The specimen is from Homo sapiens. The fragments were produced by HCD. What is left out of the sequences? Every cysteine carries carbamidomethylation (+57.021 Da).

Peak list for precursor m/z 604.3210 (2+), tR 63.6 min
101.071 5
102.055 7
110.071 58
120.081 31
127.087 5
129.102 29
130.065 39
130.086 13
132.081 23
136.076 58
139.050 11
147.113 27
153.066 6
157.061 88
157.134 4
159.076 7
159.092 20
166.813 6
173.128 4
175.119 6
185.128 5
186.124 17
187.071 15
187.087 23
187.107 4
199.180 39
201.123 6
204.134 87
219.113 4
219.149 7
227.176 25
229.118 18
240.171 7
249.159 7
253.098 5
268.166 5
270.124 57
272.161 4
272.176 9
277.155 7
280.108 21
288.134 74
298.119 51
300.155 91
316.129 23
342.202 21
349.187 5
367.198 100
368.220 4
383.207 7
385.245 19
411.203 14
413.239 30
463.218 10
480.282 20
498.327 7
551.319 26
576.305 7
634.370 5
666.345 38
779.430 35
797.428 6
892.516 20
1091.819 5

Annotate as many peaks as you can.
y1 at 147.113, y2 at 204.134, y3 at 367.198, y4 at 480.282, y5 at 551.319, y6 at 666.345, y7 at 779.430, y8 at 892.516, b2 at 316.129, y1-18 at 129.102, y1-17 at 130.086, y2-18 at 186.124, y2-17 at 187.107, y3-18 at 349.187, b2-18 at 298.119, b3-18 at 411.203, a1 at 102.055, a2 at 288.134, int(AL-28) at 157.134, int(DA-28) at 159.076, int(AL) at 185.128, int(DA) at 187.071, int(LL-28) at 199.180, int(LD-28) at 201.123, int(LL) at 227.176, int(LD) at 229.118, int(LY-28) at 249.159, int(LY) at 277.155, int(LDA) at 300.155, int(LLD) at 342.202, int(LLDA) at 413.239, int(DALY) at 463.218, imm(Y) at 136.076, imm(W) at 159.092

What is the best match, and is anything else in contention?
#1 EWLLDALYGK 99%

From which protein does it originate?
Apoptosis-associated speck-like protein containing a CARD (PYCARD, Q9ULZ3), residues 130 to 139.

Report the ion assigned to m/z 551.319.
For m/z 551.319, the assignment is y5: the last 5 residues (ALYGK), charge 1+.

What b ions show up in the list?
b2.

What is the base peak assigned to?
m/z: 367.198 | Ion: y3 | Description: the last 3 residues (YGK), charge 1+